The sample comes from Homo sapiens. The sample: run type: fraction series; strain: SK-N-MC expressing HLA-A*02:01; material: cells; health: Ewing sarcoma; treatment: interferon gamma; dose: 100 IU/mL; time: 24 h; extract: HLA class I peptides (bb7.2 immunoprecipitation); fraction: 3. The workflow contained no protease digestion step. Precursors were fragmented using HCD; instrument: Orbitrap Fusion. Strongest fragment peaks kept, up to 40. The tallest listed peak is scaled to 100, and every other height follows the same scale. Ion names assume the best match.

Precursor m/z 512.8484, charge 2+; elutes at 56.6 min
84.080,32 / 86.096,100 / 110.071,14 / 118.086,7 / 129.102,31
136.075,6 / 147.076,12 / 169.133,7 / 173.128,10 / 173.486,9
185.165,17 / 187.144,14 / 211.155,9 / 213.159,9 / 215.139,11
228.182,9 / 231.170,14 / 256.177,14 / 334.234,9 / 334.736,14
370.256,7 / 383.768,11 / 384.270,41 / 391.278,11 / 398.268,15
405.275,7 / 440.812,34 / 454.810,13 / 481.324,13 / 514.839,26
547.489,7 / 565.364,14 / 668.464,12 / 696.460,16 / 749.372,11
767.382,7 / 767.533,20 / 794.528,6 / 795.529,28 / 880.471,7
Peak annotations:
86.10	Imm-L/I
84.08	Imm-K-NH3
231.17	y2
256.18	b2
481.32	b4
228.18	a2
213.16	y2-H2O
118.09	y1
794.53	b7
Sequences that fit: {"RVPKTLVLV": "very likely"}
Precursor error: +1.8 ppm | Share of listed intensity explained: 31% | Bond coverage: 4 of 8 | Species: Homo sapiens | Residues the ladder does not order: R1-V2, P3-K4, T5-V7